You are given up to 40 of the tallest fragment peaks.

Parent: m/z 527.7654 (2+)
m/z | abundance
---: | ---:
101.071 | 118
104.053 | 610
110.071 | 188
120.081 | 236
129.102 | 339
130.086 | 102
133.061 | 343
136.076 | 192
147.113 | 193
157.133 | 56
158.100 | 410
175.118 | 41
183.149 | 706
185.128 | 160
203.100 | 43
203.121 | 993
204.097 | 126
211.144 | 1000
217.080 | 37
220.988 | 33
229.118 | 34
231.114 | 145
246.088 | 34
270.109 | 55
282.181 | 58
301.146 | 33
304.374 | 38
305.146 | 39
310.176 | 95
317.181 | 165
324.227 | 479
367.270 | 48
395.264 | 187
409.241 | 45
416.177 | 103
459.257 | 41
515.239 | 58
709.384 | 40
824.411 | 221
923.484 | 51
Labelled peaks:
m/z 147.113: y1 +K
m/z 310.176: y2 +Y
m/z 409.241: y3 +V
m/z 709.384: y6 +TAQ
m/z 824.411: y7 +D
m/z 923.484: y8 +V
m/z 231.114: b2 +MV
m/z 129.102: y1-H2O
m/z 130.086: y1-NH3
m/z 203.121: a2
m/z 416.177: internal DTAQ
m/z 101.071: imm Q
m/z 104.053: imm M
m/z 136.076: imm Y
Candidate sequences:
- MVDTAQVYK, almost certain, 99%
Modifications: none
Elemental formula: C46H75N11O15S
Calculated mass: 1053.5165 Da
Intensity explained: 41%
Backbone bonds with an ion: 6 of 8
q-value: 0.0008
Neutral mass: 1053.516 Da
Residues the ladder does not order: T4-Q6

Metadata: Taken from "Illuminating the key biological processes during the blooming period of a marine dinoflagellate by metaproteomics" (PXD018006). Biological source: Prorocentrum donghaiense. Conditions of this sample: material: cells (field phytoplankton); setting: coastal sea, dinoflagellate bloom area; extract: tryptic peptides, high-pH reversed-phase fraction. Protease for the digest: trypsin. Precursors were fragmented using HCD; instrument: Q Exactive HF.